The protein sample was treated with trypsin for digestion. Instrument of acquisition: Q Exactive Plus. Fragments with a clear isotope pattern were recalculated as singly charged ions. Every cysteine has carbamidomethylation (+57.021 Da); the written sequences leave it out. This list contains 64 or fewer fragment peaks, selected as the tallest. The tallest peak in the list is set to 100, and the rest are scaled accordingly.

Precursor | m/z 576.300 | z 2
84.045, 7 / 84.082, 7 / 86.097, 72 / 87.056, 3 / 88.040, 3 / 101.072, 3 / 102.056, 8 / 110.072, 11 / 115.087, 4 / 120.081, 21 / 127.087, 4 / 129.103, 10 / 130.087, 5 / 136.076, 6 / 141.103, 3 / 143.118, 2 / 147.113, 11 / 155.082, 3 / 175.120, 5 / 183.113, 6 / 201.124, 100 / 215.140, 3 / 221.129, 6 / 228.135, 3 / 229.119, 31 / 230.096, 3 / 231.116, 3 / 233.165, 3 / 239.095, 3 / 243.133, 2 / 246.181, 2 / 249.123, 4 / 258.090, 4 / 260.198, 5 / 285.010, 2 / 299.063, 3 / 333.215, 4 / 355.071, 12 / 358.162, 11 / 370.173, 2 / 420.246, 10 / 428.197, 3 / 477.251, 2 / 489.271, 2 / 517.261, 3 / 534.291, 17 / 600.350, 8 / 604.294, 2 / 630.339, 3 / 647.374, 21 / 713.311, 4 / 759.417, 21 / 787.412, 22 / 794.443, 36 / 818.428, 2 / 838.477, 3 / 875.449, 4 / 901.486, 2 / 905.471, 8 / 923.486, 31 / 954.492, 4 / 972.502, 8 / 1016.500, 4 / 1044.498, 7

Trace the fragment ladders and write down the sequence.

The precursor is at m/z 576.300, its charge is 2+, and its neutral mass is 1150.585 Da.

y series (read from the C-terminus; start 19.018, water plus a proton):
y1 147.113: +128.095 = K
y2 246.181: +99.068 = V
y3 333.215: +87.034 = S
y4 420.246: +87.031 = S
y5 534.291: +114.045 = N
y6 647.374: +113.083 = L/I
y7 794.443: +147.069 = F
y8 923.486: +129.043 = E
The gap from the last y ion to the whole peptide (MH+) is 228.11, which corresponds to a gap that fits D + L/I, or E + V, or M + P (order open)

b ions: N-terminus first, starting mass one proton (1.007):
b2 229.119: +228.112 = a gap that fits D + L/I, or E + V, or M + P (order open)
b3 358.162: +129.043 = E

Result: (228.112 Da)EFLNSSVK, incomplete where a mass is shown. Each L may be isoleucine.

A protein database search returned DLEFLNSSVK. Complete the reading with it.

- DL: calculated 228.111, observed 228.112
Whole peptide: calculated 1150.587 Da, measured 1150.585.

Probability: 0.99
Labelled peaks: 84.045 immonium E-H2O; 84.082 immonium K-NH3; 86.097 immonium L/I; 87.056 immonium N; 88.040 a1; 102.056 immonium E; 120.081 immonium F; 129.103 y1-H2O; 130.087 y1-NH3; 147.113 y1; 201.124 a2; 215.140 internal-LE-CO; 228.135 internal-LN; 229.119 b2; 243.133 internal-LE; 246.181 y2; 333.215 y3; 358.162 b3; 420.246 y4; 517.261 y5-NH3; 534.291 y5; 647.374 y6; 794.443 y7; 905.471 y8-H2O; 923.486 y8